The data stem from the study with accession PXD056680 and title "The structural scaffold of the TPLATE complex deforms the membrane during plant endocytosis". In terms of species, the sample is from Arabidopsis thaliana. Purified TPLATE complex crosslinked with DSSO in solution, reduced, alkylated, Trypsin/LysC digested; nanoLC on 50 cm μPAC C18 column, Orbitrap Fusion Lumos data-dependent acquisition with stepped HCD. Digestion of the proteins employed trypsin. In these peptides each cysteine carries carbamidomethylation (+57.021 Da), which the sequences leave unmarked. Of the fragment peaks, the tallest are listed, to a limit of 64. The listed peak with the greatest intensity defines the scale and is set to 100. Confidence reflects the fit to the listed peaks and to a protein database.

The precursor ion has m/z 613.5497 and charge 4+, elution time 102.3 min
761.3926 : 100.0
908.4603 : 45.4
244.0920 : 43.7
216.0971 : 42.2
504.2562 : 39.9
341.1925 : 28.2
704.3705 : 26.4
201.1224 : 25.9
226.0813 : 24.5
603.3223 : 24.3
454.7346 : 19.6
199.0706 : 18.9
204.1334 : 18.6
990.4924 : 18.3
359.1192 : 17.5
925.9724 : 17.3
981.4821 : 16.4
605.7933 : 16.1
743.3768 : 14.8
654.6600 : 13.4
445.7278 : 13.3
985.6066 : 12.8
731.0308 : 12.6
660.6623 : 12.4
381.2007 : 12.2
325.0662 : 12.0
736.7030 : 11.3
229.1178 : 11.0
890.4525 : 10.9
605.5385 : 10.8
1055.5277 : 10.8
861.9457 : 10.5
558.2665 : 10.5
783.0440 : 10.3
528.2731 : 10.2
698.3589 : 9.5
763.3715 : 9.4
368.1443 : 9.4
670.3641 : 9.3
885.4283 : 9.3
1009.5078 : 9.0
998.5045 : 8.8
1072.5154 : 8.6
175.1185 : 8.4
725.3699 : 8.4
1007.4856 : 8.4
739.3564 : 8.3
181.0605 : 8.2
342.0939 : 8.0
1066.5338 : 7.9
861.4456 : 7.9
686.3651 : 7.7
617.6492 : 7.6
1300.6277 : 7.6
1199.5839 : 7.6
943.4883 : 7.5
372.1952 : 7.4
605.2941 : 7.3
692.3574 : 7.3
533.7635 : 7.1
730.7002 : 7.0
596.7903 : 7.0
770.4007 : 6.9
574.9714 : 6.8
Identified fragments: y2 (204.1334), y3 (341.1925), y4 (504.2562), y5 (603.3223), y6 (704.3705), y7 (761.3926), y7^2+ (381.2007), y8 (908.4603), y8^2+ (454.7346), y9 (1009.5078), y10 (1066.5338), y10^2+ (533.7635), y12^2+ (605.7933), y16^2+ (861.4456), y17^2+ (925.9724), y17^3+ (617.6492), y18^2+ (990.4924), y18^3+ (660.6623), y19^3+ (698.3589), y20^3+ (736.7030), b2 (244.0920), b3 (359.1192), y6-H2O (686.3651), y7-H2O (743.3768), y7-H2O^2+ (372.1952), y8-H2O (890.4525), y8-H2O^2+ (445.7278), y12-H2O^2+ (596.7903), b2-H2O (226.0813), b3-NH3 (342.0939), a2 (216.0971), internal-TV (201.1224), internal-DL (229.1178), internal-EELR (528.2731), y16^2+ M+1 (861.9457)
Leading candidate: NEDLEELRELGSGTFGTVYHGK
Match confidence: secure, 99%
Modified residues: none | Elemental formula: C106H163N29O38 | Intensity explained: 71% | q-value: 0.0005 | Precursor neutral mass: 2450.170 Da | Residues the ladder does not order: N1-E2, L7-L10, G11-S12, G21-K22